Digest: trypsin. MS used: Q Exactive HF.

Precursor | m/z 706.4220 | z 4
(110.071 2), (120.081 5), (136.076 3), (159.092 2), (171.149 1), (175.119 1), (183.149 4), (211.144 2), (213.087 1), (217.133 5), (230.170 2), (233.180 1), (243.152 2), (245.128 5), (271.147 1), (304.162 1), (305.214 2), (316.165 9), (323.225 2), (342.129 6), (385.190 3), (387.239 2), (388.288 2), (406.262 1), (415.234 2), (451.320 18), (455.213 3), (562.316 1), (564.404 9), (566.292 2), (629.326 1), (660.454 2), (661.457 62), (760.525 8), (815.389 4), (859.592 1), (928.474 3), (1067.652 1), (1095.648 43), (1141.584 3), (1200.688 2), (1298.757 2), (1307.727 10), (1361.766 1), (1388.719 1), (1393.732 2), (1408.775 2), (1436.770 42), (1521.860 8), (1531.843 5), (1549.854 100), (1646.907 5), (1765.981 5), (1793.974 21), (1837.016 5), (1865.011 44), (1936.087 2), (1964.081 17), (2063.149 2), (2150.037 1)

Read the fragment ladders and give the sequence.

The precursor has m/z 706.4220 and charge 4+, which gives a neutral mass of 2821.659 Da.

Take water plus a proton (19.018) as the start and read the y series from the C-terminus:
y1 451.320: +432.302 = K(+304.21)
y2 564.404: +113.084 = L/I
y3 661.457: +97.053 = P
y4 760.525: +99.068 = V
y5 859.592: +99.067 = V
From the last y ion to the whole peptide (MH+): 1963.07 = an unassigned stretch

b series, read from the N-terminus, starting from a proton (1.007):
b1 406.262: +405.255 = T with the terminal +304.21
b2 566.292: +160.030 = C(+57.02)
b4 1095.648: +529.356 = a gap consistent with K(+304.21) + P
b6 1307.727: +212.079 = a gap consistent with D + P
b7 1436.770: +129.043 = E
b8 1549.854: +113.084 = L/I
b9 1646.907: +97.053 = P
b10 1793.974: +147.067 = F
b11 1865.011: +71.037 = A
b12 1964.081: +99.070 = V
b13 2063.149: +99.068 = V

What the steps support is (+304.21)-TC(+57.02)(529.356 Da)(212.079 Da)ELPFAVVVPLK(+304.21); they leave the rest open. I and L are not distinguished.

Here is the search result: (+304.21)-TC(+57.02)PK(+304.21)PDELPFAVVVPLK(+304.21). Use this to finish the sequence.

529.356: PK(+304.21), 529.355 by calculation
212.079: PD, 212.080 by calculation
Its calculated mass is 2821.660 Da, and the precursor gives 2821.659.

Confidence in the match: firm
Assigned peaks: 451.320 y1; 564.404 y2; 661.457 y3; 760.525 y4; 859.592 y5; 406.262 b1; 566.292 b2; 1095.648 b4; 1307.727 b6; 1436.770 b7; 1549.854 b8; 1646.907 b9; 1793.974 b10; 1865.011 b11; 1964.081 b12; 2063.149 b13; 1200.688 y16-NH3²⁺; 1531.843 b8-H2O; 1067.652 a4; 1408.775 a7; 1521.860 a8; 1765.981 a10; 1837.016 a11; 1936.087 a12; 183.149 internal-LP-CO; 211.144 internal-LP; 213.087 internal-PD; 217.133 internal-PF-CO; 245.128 internal-PF; 316.165 internal-PFA; 342.129 internal-PDE; 415.234 internal-PFAV; 455.213 internal-PDEL; 120.081 Imm-F; 305.214 whole tag